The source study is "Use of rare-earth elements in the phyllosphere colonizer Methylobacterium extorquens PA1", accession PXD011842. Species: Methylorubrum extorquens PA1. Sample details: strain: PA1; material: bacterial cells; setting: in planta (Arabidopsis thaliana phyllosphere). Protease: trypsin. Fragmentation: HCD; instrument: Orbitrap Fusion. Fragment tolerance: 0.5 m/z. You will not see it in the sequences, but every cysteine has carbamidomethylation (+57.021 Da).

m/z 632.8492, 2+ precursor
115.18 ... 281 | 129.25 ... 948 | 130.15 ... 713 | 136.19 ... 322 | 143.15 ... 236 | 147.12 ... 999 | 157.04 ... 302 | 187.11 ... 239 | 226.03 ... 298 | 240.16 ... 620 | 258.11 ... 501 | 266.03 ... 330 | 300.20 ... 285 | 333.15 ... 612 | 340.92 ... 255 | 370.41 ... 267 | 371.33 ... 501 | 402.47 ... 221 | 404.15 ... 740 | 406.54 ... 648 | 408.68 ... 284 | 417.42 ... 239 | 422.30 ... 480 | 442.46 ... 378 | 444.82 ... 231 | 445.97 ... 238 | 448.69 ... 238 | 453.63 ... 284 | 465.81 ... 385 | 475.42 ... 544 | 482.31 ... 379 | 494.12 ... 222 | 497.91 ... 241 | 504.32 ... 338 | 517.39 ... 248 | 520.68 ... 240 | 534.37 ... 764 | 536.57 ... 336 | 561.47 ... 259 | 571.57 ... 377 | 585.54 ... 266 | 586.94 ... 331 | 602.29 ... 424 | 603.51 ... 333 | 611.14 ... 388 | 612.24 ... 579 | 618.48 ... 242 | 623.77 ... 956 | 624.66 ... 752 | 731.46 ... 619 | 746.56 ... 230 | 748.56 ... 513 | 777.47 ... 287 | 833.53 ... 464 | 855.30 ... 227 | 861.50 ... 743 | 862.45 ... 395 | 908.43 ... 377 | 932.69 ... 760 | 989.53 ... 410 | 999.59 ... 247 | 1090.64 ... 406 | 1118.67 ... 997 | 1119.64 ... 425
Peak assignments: {"a1 or y1-H2O": 129.25, "imm(Y)": 136.19, "y1": 147.12, "y3": 333.15, "y4": 404.15, "y5": 517.39, "b4": 534.37, "y6": 618.48, "prec-H2O²⁺": 623.77, "y7": 731.46, "b6": 748.56, "b7": 861.50, "b7 13C": 862.45, "b8": 932.69, "b9": 989.53, "b10": 1118.67, "b10 13C": 1119.64}
Leading candidate: RYVDLTIAGEK, 99%
Modified residues: none
Formula: C56H93N15O18
Calculated monoisotopic mass: 1263.6823 Da
Precursor error: +1.2 ppm
Share of listed intensity explained: 39%
Bonds covered: 7 of 10
Observed mass: 1263.684 Da